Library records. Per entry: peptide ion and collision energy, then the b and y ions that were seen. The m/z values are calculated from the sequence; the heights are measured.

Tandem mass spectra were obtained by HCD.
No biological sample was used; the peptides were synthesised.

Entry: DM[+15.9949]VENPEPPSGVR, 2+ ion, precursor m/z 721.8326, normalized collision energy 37
175.119	7	y1
263.070	67	b2
306.677	6	y6^2
331.209	2	y3
362.138	16	b3
418.241	1	y4
419.725	1	y8^2
491.181	6	b4
515.294	8	y5
612.346	100	y6
741.389	3	y7
838.442	61	y8
952.485	24	y9
1081.527	17	y10
1180.596	6	y11

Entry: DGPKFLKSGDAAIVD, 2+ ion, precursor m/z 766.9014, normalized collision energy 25
134.045	1	y1
173.056	1	b2
233.113	13	y2
270.108	1	b3
346.197	3	y3
398.203	3	b4
417.234	1	y4
488.271	1	y5
523.269	3	b10^2
545.272	4	b5
558.788	4	b11^2
594.306	39	b12^2
650.848	100	b13^2
658.356	17	b6
680.877	2	y13^2
700.383	70	b14^2
709.388	30	y14^2
747.352	1	y8
786.451	6	b7
873.483	2	b8
875.447	3	y9
930.504	1	b9
988.531	3	y10
1045.531	4	b10
1116.568	3	b11
1135.599	2	y11
1187.605	8	b12
1300.690	6	b13

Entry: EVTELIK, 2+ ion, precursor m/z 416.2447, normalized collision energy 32
147.113	100	y1
229.118	4	b2
260.197	53	y2
302.189	4	y5^2
330.166	3	b3
373.281	47	y3
502.324	22	y4
603.371	97	y5
702.440	5	y6

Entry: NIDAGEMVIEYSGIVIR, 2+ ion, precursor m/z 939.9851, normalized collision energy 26
175.119	11	y1
228.134	28	b2
288.203	10	y2
343.161	28	b3
387.271	21	y3
414.198	18	b4
471.220	6	b5
500.355	4	y4
557.377	19	y5
600.262	25	b6
644.409	24	y6
731.303	24	b7
807.472	39	y7
826.422	5	y15^2
830.371	37	b8
936.515	72	y8
943.455	14	b9
1049.599	100	y9
1072.498	6	b10
1148.667	44	y10
1235.561	5	b11
1279.708	39	y11
1322.593	2	b12
1408.750	12	y12
1465.772	29	y13
1492.699	2	b14
1536.809	11	y14
1651.836	15	y15

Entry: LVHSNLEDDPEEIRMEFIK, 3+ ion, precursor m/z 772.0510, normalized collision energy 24
147.113	14	y1
213.160	5	b2
260.197	3	y2
350.219	26	b3
407.265	3	y3
437.251	6	b4
468.770	4	y7^2
533.292	2	y8^2
551.294	4	b5
646.339	100	y10^2
664.378	8	b6
703.853	19	y11^2
746.352	2	b13^2
761.366	13	y12^2
793.420	4	b7
825.888	11	y13^2
882.430	7	y14^2
908.447	7	b8
939.451	11	y15^2
954.444	8	b16^2
982.967	43	y16^2
1023.474	35	b9
1027.978	12	b17^2
1051.497	20	y17^2
1084.520	8	b18^2
1291.672	2	y10

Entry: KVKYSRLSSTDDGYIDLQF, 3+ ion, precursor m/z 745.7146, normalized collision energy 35
166.086	68	y1
228.171	10	b2
294.145	24	y2
356.266	5	b3
519.329	3	b4
633.346	9	b11^2
635.340	4	y5
690.859	16	b12^2
719.370	73	b13^2
800.902	100	b14^2
857.444	19	b15^2
914.957	71	b16^2
971.499	14	b17^2
1035.529	3	b18^2

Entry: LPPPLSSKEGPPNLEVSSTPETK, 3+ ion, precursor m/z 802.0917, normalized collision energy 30
147.113	4	y1
211.144	36	b2
248.160	11	y2
308.197	8	b3
405.250	1	b4
474.256	25	y4
489.243	1	y9^2
575.304	3	y5
651.333	1	y12^2
662.336	4	y6
699.859	5	y13^2
749.368	17	y7
792.891	2	y15^2
848.436	12	y8
900.455	3	y17^2
943.971	6	y18^2
977.479	9	y9
1000.513	5	y19^2
1049.039	27	y20^2
1090.563	4	y10
1097.566	100	y21^2
1204.606	3	y11
1301.658	5	y12
1398.711	4	y13
1455.733	4	y14
1584.775	2	y15

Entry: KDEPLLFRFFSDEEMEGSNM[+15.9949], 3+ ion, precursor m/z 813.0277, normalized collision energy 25
166.053	27	y1
280.096	7	y2
367.128	2	y3
424.150	3	y4
553.192	2	y5
647.353	3	b10^2
748.383	3	b12^2
812.904	100	b13^2
877.425	10	b14^2
942.945	9	b15^2
1007.467	13	b16^2
1035.978	6	b17^2
1079.494	7	b18^2
1136.515	7	b19^2